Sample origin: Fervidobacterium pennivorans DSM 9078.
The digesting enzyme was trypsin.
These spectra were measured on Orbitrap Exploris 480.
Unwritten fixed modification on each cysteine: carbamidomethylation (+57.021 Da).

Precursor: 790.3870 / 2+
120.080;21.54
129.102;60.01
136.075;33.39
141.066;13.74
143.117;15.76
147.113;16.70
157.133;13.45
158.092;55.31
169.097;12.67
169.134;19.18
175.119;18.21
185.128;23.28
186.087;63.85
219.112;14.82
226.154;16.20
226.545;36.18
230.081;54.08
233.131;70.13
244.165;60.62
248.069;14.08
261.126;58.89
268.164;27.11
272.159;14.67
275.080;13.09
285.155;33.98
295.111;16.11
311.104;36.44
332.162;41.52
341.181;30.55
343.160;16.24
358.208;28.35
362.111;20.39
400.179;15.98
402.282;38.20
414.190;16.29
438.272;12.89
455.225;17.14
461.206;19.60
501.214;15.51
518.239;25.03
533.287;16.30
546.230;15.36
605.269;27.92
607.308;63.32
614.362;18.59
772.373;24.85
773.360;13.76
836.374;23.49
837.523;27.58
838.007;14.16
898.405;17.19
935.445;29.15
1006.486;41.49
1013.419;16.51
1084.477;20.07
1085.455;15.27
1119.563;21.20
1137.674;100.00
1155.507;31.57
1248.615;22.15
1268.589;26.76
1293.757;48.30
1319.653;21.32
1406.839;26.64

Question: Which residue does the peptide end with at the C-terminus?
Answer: Lysine (K).

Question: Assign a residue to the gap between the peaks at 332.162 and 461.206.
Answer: Gap: 129.044 | Match: glutamate (E) | Residue mass: 129.043

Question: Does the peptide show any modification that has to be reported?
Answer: Yes, namely oxidation on M1.

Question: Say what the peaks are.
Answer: 147.113 = y1; 607.308 = y5; 836.374 = y7; 935.445 = y8; 1006.486 = y9; 1119.563 = y10; 1248.615 = y11; 1319.653 = y12; 261.126 = b2; 332.162 = b3; 461.206 = b4; 129.102 = y1-H2O; 268.164 = b3-CH4SO; 1268.589 = b12-H2O; 233.131 = a2; 120.080 = imm(F)

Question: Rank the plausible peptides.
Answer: M(+15.99)LAELAVNDPESFK, probability 99%
Likely co-fragmented peptide: NAVDLNAPAVIGVPANKLPDVRK/3 at m/z 791.12, with 186.087 = b2; 285.155 = b3; 400.179 = b4; 402.282 = y3; 614.362 = y5; 1137.674 = y10; 1293.757 = y12; 1406.839 = y13